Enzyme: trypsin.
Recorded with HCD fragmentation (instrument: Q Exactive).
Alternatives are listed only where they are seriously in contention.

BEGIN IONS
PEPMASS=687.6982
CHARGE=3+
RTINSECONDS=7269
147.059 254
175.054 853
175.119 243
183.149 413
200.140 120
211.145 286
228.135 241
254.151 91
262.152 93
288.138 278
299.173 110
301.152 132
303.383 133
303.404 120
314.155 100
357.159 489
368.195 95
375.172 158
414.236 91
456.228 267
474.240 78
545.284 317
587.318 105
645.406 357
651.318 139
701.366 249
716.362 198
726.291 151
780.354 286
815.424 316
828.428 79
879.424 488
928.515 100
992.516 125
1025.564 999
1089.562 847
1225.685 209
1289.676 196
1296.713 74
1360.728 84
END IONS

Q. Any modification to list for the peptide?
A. Yes, as follows: carbamylation on the N-terminus and oxidation on M15.

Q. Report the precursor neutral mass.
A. It is 2060.073 Da, since (m/z − 1.00728) × 3 gives that value.

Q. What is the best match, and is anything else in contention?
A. [+43.0058]-MLSVNLASLPIVEEM[+15.9949]ISR
How sure: probable
Also possible: none

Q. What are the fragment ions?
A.
a1	147.059
b1	175.054
y1	175.119
internal-LP-CO	183.149
internal-NL-CO	200.140
internal-LP	211.145
internal-NL	228.135
y2	262.152
b2	288.138
internal-NLA	299.173
internal-SVN	301.152
b3-H2O	357.159
b3	375.172
internal-LSVN	414.236
b4-H2O	456.228
b4	474.240
y9++	545.284
y5-CH4SO	587.318
y5	651.318
b6	701.366
y6-CH4SO	716.362
y6	780.354
y7-CH4SO	815.424
y7	879.424
y8-CH4SO	928.515
y8	992.516
y9-CH4SO	1025.564
y9	1089.562
y11-CH4SO	1225.685
y11	1289.676
y12-CH4SO	1296.713
y12	1360.728

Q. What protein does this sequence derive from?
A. Methenyltetrahydromethanopterin cyclohydrolase (mch, Q6LY02), residues 1 to 18.

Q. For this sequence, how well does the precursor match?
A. theoretical_mz=687.6955; error=+4.0 ppm.